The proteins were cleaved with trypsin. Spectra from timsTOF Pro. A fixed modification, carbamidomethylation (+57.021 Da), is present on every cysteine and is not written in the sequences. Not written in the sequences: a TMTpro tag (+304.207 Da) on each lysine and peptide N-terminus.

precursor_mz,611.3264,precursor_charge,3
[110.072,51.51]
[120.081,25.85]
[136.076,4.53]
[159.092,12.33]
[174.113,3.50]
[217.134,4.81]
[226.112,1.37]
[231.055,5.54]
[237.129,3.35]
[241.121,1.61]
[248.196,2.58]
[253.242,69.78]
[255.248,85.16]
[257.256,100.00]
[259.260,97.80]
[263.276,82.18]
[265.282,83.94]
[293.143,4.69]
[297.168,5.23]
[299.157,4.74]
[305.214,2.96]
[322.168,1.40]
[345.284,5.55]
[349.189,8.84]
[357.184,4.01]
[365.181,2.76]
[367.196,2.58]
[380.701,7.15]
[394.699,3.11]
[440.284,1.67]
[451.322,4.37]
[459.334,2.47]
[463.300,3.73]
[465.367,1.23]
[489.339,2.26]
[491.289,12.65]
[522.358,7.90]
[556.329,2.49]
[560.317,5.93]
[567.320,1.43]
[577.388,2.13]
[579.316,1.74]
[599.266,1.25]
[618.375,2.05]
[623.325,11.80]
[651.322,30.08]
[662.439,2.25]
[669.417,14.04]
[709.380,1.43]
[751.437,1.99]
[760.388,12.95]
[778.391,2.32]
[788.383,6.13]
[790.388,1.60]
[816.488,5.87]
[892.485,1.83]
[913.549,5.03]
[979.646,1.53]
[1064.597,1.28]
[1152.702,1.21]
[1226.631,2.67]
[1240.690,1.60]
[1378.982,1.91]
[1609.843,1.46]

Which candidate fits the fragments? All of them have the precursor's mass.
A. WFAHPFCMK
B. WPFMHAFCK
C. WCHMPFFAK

The answer is WCHMPFFAK, option C. b and y ions with a match: 2 for A, 2 for B and 9 for C.

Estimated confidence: high
Peak annotations: 451.322 [y1], 522.358 [y2], 669.417 [y3], 816.488 [y4], 913.549 [y5], 491.289 [b1], 651.322 [b2], 788.383 [b3], 394.699 [b3^2], 463.300 [a1], 623.325 [a2], 760.388 [a3], 110.072 [imm. H], 120.081 [imm. F], 159.092 [imm. W], 305.214 [whole tag]